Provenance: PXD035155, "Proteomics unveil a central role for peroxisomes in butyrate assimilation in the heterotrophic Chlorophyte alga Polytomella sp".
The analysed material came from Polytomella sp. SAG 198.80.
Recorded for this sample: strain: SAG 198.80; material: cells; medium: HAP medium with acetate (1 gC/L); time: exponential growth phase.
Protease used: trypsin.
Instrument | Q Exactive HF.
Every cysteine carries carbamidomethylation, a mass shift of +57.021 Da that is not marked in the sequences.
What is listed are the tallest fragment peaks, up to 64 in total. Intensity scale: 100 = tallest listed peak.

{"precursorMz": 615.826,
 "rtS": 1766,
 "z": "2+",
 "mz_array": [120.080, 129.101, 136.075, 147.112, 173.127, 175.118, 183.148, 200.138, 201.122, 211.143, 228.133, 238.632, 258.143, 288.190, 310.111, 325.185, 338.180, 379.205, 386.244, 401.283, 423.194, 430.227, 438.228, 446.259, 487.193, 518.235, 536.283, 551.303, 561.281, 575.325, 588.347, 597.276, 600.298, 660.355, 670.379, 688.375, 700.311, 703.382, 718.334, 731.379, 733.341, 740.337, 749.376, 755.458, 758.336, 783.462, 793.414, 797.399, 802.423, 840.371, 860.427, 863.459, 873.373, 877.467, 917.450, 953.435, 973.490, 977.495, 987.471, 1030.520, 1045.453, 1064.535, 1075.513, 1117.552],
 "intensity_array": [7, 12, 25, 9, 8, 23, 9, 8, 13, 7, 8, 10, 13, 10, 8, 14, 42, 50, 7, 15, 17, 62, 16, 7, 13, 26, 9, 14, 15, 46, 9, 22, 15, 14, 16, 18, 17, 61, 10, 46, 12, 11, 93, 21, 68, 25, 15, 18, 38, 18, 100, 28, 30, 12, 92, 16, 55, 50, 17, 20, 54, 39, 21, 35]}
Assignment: LSLDAAVDDIAK
Chance of being right: 0.99
Molecular formula: C53H91N13O20 | Theoretical neutral mass: 1229.6503 Da | Cleavages seen: 9 of 11 | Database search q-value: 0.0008 | Neutral mass: 1229.637 Da | Residues the ladder does not order: D9-A11
Fragment assignments: y9+ = 917.45, y7+ = 731.38, y8+ = 802.42, y11+ = 1117.55, y10+ = 1030.52, b7+ = 670.38, y5+ = 561.28, y6+ = 660.36, b2+ = 201.12, y1-H2O+ = 129.10, y1+ = 147.11, a2+ = 173.13, y2-H2O+ = 200.14, y4+ = 446.26